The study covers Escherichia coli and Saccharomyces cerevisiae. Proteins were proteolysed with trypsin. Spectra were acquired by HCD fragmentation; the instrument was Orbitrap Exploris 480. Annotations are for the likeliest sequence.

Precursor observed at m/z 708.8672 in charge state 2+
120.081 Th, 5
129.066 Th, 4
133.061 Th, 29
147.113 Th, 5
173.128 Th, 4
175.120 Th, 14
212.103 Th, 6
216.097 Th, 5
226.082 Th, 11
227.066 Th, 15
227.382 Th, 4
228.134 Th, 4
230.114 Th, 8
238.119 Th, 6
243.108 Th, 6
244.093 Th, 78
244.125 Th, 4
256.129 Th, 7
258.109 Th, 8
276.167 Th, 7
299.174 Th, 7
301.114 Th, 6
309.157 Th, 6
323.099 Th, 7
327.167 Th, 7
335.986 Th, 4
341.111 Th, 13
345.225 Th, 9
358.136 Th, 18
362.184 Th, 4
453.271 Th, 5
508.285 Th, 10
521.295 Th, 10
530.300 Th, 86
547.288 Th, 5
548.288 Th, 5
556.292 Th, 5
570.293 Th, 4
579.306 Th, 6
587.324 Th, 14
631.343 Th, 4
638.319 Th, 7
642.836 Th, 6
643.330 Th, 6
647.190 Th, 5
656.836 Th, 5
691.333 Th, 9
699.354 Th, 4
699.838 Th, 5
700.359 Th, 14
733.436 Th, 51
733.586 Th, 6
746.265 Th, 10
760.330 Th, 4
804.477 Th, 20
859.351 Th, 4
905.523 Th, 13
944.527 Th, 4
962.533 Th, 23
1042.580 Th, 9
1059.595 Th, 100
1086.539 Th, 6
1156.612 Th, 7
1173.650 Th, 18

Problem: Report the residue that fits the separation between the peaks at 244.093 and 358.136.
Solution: Observed 114.043, residue mass 114.043, matched to asparagine (N).

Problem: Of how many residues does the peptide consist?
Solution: 13 amino acid residues.

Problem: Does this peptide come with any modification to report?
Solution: The answer is no.

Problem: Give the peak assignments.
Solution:
y1 +R 175.120
y3 +GI 345.225
y4 +Y 508.285
y6 +PK 733.436
y7 +A 804.477
y8 +T 905.523
y8 2+ 453.271
y9 +G 962.533
y10 +P 1059.595
y10 2+ 530.300
y11 +N 1173.650
y11 2+ 587.324
b2 +DQ 244.093
b3 +N 358.136
y9-H2O 944.527
y10-NH3 1042.580
y10-H2O 2+ 521.295
y11-NH3 1156.612
y12-NH3 2+ 642.836
b2-H2O 226.082
b2-NH3 227.066
b3-NH3 341.111
a2 216.097
p-NH3 2+ 700.359
int. NP 212.103
int. GTA 230.114
int. PGT-H2O 238.119
int. QN 243.108
int. PGT 256.129
int. PGTA 327.167

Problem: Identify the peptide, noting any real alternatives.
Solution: DQNPGTAPKYGIR (prob. 99%)